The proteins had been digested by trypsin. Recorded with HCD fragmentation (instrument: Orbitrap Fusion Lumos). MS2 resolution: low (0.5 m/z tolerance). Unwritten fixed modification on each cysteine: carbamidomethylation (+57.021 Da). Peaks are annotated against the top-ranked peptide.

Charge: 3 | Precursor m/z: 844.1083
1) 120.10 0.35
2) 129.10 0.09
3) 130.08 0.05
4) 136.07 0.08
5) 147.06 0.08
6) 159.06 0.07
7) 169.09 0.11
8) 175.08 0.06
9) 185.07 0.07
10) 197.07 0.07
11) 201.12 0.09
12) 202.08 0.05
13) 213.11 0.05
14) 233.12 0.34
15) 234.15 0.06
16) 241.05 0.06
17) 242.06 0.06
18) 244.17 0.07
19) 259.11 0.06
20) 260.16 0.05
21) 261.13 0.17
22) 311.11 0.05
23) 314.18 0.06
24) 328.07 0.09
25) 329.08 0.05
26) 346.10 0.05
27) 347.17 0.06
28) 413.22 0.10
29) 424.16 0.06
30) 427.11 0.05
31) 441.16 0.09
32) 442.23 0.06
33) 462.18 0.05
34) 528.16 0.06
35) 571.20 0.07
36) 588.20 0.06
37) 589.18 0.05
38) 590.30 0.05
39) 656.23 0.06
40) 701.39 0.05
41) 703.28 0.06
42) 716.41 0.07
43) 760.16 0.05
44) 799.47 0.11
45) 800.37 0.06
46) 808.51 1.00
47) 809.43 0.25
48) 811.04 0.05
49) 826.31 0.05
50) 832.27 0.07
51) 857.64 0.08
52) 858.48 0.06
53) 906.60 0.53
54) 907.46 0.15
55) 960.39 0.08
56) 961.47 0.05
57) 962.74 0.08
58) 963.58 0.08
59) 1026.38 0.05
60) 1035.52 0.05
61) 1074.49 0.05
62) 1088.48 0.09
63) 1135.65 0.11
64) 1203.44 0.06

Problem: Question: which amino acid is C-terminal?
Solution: Lysine (K).

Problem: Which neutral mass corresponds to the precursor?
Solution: The m/z less the proton mass (1.00728), all multiplied by 3, is 2529.303 Da.

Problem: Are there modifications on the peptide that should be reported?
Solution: The answer is no.

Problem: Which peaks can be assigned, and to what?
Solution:
m/z 147.06: y1
m/z 347.17: y3
m/z 590.30: y5
m/z 703.28: y6
m/z 832.27: y7
m/z 960.39: y8
m/z 1088.48: y9
m/z 1203.44: y10
m/z 716.41: y12^2+
m/z 808.51: y14^2+
m/z 857.64: y15^2+
m/z 906.60: y16^2+
m/z 1135.65: y21^2+
m/z 261.13: b2
m/z 129.10: y1-H2O
m/z 588.20: b6-H2O
m/z 701.39: b7-H2O
m/z 233.12: a2
m/z 799.47: y14-H2O^2+ or b8-NH3
m/z 120.10: imm. F
m/z 961.47: y8 13C

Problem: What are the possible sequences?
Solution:
1) FLSNGSIPVPSIDDKQELQDSIK, probability 99%

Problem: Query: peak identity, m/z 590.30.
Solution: The peak at m/z 590.30 is y5: the last 5 residues (QDSIK), charge 1+.

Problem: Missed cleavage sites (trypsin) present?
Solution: The count is 1, after K15.

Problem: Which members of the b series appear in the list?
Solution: b2.